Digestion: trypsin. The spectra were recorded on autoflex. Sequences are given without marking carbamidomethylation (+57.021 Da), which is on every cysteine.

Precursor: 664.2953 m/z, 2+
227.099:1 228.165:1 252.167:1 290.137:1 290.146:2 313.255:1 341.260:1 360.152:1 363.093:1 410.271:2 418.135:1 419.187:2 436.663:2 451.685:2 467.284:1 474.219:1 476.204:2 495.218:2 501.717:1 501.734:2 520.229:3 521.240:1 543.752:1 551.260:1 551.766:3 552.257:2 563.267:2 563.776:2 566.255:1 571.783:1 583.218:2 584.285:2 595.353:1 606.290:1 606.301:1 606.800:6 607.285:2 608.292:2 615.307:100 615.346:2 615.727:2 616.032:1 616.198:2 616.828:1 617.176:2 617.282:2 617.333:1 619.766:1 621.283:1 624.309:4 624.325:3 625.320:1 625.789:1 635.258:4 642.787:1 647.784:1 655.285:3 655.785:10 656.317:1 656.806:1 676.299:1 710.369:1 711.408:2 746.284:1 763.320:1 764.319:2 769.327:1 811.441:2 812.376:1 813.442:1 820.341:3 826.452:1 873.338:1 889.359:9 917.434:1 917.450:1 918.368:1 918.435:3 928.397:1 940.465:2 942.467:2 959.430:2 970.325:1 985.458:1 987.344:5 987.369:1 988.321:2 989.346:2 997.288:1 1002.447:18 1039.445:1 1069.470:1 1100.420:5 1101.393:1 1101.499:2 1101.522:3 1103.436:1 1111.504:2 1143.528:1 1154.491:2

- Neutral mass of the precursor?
  Evaluating 2 × (m/z − 1.00728) gives 1326.576 Da.

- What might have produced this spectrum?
  1. KVLS(ph)GQDTEDR: 99%

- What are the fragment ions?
  290.146 is y2, 419.187 is y3, 520.229 is y4, 635.258 is y5, 763.320 is y6, 820.341 is y7, 987.344 is y8, 1100.420 is y9, 746.284 is y6-NH3, 889.359 is y8-H3PO4, 970.325 is y8-NH3, 1002.447 is y9-H3PO4, 501.734 is y9-H3PO4^2, 1101.522 is y10-H3PO4, 551.260 is y10-H3PO4^2, 410.271 is b4-H3PO4, 595.353 is b6-H3PO4, 676.299 is b6-NH3, 811.441 is b8-H3PO4, 940.465 is b9-H3PO4, 313.255 is a3, 615.307 is precursor-H3PO4^2, 655.285 is precursor-H2O^2, 655.785 is precursor-NH3^2